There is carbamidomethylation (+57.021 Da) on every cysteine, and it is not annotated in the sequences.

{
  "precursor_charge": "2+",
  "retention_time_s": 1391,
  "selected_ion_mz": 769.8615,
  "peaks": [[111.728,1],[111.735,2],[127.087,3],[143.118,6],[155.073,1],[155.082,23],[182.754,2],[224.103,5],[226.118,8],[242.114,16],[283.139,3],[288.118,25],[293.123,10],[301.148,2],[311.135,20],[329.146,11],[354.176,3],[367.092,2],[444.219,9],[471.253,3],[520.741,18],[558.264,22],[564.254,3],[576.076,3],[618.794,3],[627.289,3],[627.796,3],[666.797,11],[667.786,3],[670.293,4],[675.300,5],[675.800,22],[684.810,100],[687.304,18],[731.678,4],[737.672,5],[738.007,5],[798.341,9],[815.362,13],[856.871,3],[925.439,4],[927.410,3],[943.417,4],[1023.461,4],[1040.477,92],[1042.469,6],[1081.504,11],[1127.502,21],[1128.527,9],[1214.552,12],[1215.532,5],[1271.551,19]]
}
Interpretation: GLPGSSPQQENRPGD
Match confidence: 99%
PTMs: none
Chemical formula: C62H99N21O25
Calculated mass: 1537.7121 Da
Precursor mass error: -2.4 ppm
Protein match: Prickle-like protein 4 (PRICKLE4, Q2TBC4)
Protein positions: 261-275
Protein's organism: Homo sapiens
Measured neutral mass: 1537.708 Da
Order not fixed by the main ion series: G1-L2, P13-D15
Labelled peaks:
127.087,PG-CO internal
143.118,a2
155.082,PG internal
224.103,PGS-H2O internal
226.118,PQ internal
242.114,PGS internal
288.118,y3
329.146,PGSS internal
354.176,PQQ internal
444.219,y4
520.741,y9(2+)
558.264,y5
564.254,y10(2+)
675.800,y13-H2O(2+)
684.810,y13(2+)
687.304,y6
798.341,y7-NH3
815.362,y7
943.417,y8
1023.461,y9-NH3
1040.477,y9
1127.502,y10
1214.552,y11
1271.551,y12

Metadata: Organism: Homo sapiens. The method of fragmentation was HCD.